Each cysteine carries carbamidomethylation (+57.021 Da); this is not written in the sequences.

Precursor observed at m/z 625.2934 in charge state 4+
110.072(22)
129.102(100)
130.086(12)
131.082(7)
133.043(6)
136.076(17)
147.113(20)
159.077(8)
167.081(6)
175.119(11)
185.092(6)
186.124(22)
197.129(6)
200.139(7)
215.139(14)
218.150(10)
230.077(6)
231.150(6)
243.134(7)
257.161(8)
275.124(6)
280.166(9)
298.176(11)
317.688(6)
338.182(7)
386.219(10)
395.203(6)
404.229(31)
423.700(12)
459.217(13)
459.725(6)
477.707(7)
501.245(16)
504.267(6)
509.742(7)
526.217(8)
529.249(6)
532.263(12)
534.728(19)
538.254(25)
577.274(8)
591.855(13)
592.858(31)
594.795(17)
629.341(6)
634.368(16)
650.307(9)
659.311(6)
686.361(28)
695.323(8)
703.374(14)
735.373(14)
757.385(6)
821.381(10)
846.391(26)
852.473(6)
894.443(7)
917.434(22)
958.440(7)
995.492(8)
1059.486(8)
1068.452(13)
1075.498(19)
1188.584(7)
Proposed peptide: TGVHHYSGN(deam)NIELGTACGKYYR (0.75); or TGVHHYSGNN(deam)IELGTACGKYYR (0.25)
The doubt is over which residue is modified.
From protein: Large ribosomal subunit protein eL30 (RPL30, P62888)
Location: 69-90
Protein's organism: Homo sapiens
Neutral mass: 2497.144 Da
Fragment matches (best match):
175.119 → y(1)
338.182 → y(2)
501.245 → y(3)
629.341 → y(4)
686.361 → y(5)
846.391 → y(6)
423.700 → y(6)++
917.434 → y(7)
459.217 → y(7)++
509.742 → y(8)++
1075.498 → y(9)
538.254 → y(9)++
1188.584 → y(10)
594.795 → y(10)++
659.311 → y(11)++
159.077 → b(2)
395.203 → b(4)
532.263 → b(5)
695.323 → b(6)
477.707 → b(9)++
1068.452 → b(10)
534.728 → b(10)++
529.249 → y(9)-H2O++
650.307 → y(11)-H2O++
526.217 → b(10)-NH3++
131.082 → a(2)
504.267 → a(5)
186.124 → int(GK)
215.139 → int(IE-CO)
230.077 → int(N(deam)N)
243.134 → int(IE)
275.124 → int(HH)
110.072 → Imm-H
133.043 → Imm-C(cam)
136.076 → Imm-Y

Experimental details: Sample origin: Homo sapiens. The sample: material: primary fibroblasts; treatment: untreated control; extract: nuclear protein fraction; method: LC-MS/MS Q Exactive, data-dependent, label-free. The digest was prepared with trypsin. The technique used to fragment the peptides was HCD.